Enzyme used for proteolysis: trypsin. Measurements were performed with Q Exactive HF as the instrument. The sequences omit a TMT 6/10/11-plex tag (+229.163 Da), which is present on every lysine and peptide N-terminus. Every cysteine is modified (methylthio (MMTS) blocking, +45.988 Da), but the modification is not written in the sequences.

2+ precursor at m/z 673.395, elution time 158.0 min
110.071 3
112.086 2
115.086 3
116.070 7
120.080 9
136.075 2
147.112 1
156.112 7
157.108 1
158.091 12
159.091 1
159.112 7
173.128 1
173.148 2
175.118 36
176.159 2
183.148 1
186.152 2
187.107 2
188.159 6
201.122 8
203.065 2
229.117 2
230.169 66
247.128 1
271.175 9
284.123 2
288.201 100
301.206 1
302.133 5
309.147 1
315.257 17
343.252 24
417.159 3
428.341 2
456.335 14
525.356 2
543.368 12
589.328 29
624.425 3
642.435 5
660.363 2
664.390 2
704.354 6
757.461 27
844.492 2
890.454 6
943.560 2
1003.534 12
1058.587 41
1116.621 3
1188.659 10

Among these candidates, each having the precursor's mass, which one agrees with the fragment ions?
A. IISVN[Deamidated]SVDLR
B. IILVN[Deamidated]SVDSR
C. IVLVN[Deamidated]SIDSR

Option A. Matched b and y ion counts: 14 for A, 5 for B and 3 for C.

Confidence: confident
Peak labels:
175.12,y1
288.20,y2
589.33,y5
704.35,y6
890.45,y8
1003.53,y9
343.25,b1
456.34,b2
543.37,b3
642.44,b4
757.46,b5
844.49,b6
943.56,b7
1058.59,b8
157.11,y1-H2O
158.09,y1-NH3
271.18,y2-NH3
525.36,b3-H2O
624.43,b4-H2O
315.26,a1
428.34,a2
664.39,precursor-H2O^2
159.11,SV-CO internal
173.13,IS-CO internal
187.11,SV internal
201.12,IS internal
203.07,N[Deamidated]S internal
229.12,DL internal
284.12,SVN[Deamidated]-H2O internal
302.13,SVN[Deamidated] internal
417.16,N[Deamidated]SVD internal
112.09,imm(R-NH3)
230.17,cleaved tag